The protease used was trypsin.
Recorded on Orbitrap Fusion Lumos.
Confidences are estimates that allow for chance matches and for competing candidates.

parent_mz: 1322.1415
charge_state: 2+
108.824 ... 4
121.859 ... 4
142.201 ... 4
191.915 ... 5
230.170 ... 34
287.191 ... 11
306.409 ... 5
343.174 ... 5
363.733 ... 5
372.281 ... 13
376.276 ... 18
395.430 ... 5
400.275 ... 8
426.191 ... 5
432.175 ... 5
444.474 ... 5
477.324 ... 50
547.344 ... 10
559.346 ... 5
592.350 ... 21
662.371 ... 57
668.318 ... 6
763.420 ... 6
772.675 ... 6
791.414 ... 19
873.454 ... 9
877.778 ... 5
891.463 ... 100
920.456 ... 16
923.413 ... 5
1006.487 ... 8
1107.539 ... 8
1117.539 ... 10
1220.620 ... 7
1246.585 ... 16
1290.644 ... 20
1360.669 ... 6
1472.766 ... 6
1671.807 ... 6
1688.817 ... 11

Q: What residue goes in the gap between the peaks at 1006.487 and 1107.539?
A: Gap of 101.052 observed, consistent with residue mass 101.048 for threonine (T).

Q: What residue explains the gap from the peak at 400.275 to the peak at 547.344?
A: The gap comes to 147.069. The residue that fits is phenylalanine (F), residue mass 147.068.

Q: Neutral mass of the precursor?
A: 2642.268 Da, i.e. (m/z − 1.00728) × 2.

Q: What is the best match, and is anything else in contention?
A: (tmt)-GLFDEEM(ox)NEILTDPSDDTK(tmt)
Assignment confidence: secure, 99%
Other candidates: none close

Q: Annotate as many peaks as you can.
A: 891.463 [y6] | 662.371 [b4] | 477.324 [y2] | 230.170 [tag ion] | 592.350 [y3] | 791.414 [b5] | 376.276 [y1] | 920.456 [b6] | 1246.585 [b9-CH4SO] | 372.281 [a2] | 1688.817 [b13-CH4SO] | 287.191 [b1] | 547.344 [b3] | 1117.539 [b8-CH4SO] | 873.454 [y6-H2O] | 1107.539 [y8] | 400.275 [b2] | 1006.487 [y7] | 1220.620 [y9] | 763.420 [a5]